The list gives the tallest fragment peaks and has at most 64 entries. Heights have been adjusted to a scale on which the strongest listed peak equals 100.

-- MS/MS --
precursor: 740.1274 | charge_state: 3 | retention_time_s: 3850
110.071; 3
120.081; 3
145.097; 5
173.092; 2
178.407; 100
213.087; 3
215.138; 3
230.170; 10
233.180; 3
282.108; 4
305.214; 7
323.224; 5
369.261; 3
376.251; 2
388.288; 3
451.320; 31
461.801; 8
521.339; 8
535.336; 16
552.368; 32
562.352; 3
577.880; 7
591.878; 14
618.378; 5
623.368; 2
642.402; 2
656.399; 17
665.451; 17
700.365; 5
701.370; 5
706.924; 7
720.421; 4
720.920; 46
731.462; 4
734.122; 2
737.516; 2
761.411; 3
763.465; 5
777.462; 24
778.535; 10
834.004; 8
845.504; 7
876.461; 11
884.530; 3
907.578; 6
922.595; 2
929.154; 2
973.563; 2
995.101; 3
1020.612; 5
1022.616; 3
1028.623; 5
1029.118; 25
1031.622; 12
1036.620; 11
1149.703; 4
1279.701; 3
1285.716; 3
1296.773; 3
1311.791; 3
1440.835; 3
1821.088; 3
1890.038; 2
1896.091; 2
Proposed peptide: (tmtpro)-K(tmtpro)GQFIEELITK(tmtpro) (0.99)
Modifications: a TMTpro tag on the N-terminus, a TMTpro tag on K1 and a TMTpro tag on K11 | Elemental formula: C84[13C]21H175N17[15N]6O27 | Monoisotopic mass: 2217.3554 Da | Matched intensity: 49% | Backbone bonds with an ion: 9 of 10 | Protein: Activating signal cointegrator 1 (TRIP4, Q15650) | Species: Homo sapiens | Precursor neutral mass: 2217.360 Da | Order not shown by the fragments: G2-Q3
Labelled peaks:
y1 451.32
y2 552.37
y3 665.45
y4 778.54
y5 907.58
y6 1036.62
y7 1149.70
y8 1296.77
b1 737.52
b1++ 369.26
b3 922.60
b3++ 461.80
b4++ 535.34
b5++ 591.88
b6 1311.79
b6++ 656.40
b7 1440.84
b7++ 720.92
b8++ 777.46
b9++ 834.00
b10++ 884.53
precursor-H2O+++ 734.12
int. IT 215.14
imm. F 120.08
intact tag 305.21

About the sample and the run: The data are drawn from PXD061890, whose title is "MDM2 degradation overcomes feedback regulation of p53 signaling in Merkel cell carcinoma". The sample derives from Homo sapiens. Proteins were digested with trypsin. Instrument: Orbitrap Fusion Lumos (fragmentation by HCD).